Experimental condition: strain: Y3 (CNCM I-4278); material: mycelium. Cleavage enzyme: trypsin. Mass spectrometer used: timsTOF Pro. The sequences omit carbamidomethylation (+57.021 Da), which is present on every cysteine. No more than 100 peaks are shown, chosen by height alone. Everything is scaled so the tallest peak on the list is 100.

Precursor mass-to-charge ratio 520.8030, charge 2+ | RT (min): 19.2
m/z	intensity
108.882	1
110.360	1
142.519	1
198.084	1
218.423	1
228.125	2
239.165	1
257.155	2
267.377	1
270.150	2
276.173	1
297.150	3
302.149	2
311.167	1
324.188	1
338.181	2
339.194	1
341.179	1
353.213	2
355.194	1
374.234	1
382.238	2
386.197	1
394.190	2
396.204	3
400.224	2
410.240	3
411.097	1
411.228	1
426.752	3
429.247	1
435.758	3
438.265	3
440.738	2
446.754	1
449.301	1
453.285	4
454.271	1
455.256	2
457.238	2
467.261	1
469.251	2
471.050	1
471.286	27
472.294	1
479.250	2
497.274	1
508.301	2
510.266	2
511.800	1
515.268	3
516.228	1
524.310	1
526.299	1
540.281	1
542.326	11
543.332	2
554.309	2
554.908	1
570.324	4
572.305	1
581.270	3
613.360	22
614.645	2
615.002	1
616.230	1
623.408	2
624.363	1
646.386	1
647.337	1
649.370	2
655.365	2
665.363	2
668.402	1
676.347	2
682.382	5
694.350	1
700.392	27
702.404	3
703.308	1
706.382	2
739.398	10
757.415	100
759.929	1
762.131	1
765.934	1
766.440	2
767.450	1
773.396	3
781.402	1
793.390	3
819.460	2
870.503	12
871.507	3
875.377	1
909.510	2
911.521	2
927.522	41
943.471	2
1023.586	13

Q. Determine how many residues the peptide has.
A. 12 residues long.

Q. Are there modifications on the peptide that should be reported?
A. No reportable modification.

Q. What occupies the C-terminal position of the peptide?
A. Lysine (K).

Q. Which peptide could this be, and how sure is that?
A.
1. LGLGSAAPVAGK (very strong)

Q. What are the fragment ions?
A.
  757.415 y9
  927.522 y11
  700.392 y8
  471.286 y5
  613.360 y7
  870.503 y10
  542.326 y6
  739.398 y9-H2O
  682.382 y8-H2O
  570.324 b7
  871.507 y10 13C
  426.752 y10-H2O 2+
  435.758 y10 2+
  410.240 b5-H2O
  455.256 y11-H2O 2+
  766.440 b9
  909.510 y11-H2O
  819.460 b10-H2O
  543.332 y6 13C
  649.370 b8-H2O
  374.234 y4
  511.800 parent-H2O 2+
  472.294 y5 13C
  454.271 y5-NH3
  767.450 b9 13C

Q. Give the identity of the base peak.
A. The ion at m/z 757.415 is y9, corresponding to the last 9 residues (GSAAPVAGK), charge 1+.